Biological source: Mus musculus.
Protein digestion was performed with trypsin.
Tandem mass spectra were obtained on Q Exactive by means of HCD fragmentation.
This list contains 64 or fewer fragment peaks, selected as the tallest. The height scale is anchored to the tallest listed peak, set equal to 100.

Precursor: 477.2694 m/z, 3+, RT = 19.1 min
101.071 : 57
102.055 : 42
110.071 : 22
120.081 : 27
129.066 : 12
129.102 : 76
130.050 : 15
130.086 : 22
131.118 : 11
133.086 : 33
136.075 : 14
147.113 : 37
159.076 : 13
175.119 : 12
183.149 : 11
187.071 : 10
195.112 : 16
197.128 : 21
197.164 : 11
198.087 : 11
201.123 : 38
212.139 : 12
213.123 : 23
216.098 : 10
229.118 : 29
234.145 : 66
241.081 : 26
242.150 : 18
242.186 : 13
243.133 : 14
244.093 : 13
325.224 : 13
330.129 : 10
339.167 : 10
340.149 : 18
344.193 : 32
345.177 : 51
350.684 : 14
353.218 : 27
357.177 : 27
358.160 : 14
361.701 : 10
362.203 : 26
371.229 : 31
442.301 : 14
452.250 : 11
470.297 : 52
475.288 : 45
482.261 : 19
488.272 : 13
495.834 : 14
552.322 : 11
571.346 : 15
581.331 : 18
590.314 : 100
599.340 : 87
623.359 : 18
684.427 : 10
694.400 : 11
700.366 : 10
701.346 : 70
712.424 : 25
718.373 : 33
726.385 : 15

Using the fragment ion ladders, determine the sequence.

The precursor appears at m/z 477.2694 with charge 3+; its neutral mass is 1428.786 Da.

Reading the y ions from the C-terminus, with water plus a proton (19.018) as the start:
y1 147.113: +128.095 = K
y2 234.145: +87.032 = S
y3 362.203: +128.058 = Q
y4 475.288: +113.085 = L/I
y5 590.314: +115.026 = D
y6 718.373: +128.059 = Q
What remains between the final y ion and the whole peptide (MH+)? 711.42 = an open gap

b series read N-terminus first; origin at a proton (1.007):
b2 242.186: +241.179 = perhaps K + L/I (order unknown)
b3 371.229: +129.043 = E
b4 470.297: +99.068 = V
b5 599.340: +129.043 = a gap consistent with E
b6 712.424: +113.084 = L/I

So far the sequence reads [241.179]EV[129.043]LQDLQSK, with masses in place of the unread parts. L is written for L/I.

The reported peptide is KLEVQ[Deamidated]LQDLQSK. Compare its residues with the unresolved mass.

241.179 Da is KL, whose residues add up to 241.179.
129.043 Da is Q[Deamidated], whose residues add up to 129.043.
Calculated mass 1428.782 Da; observed 1428.786 Da.

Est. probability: 0.99
Assignments:
Imm-Q	101.071
Imm-E	102.055
y1-H2O+	129.102
y1-NH3+	130.086
y1+	147.113
int(QS-H2O)	198.087
int(EV-CO)	201.123
int(QS)	216.098
int(EV)	229.118
y2+	234.145
int(LQ)	242.150
b2+	242.186
int(LE)	243.133
int(QD)	244.093
int(EVQ[Deamidated]-H2O)	340.149
y3-H2O+	344.193
y3-NH3+	345.177
y6-H2O++	350.684
b3-H2O+	353.218
int(LQD)	357.177
int(EVQ[Deamidated])	358.160
y3+	362.203
b3+	371.229
a4+	442.301
b4+	470.297
y4+	475.288
a5+	571.346
b5-H2O+	581.331
y5+	590.314
b5+	599.340
a6+	684.427
y6-H2O+	700.366
y6-NH3+	701.346
b6+	712.424
y6+	718.373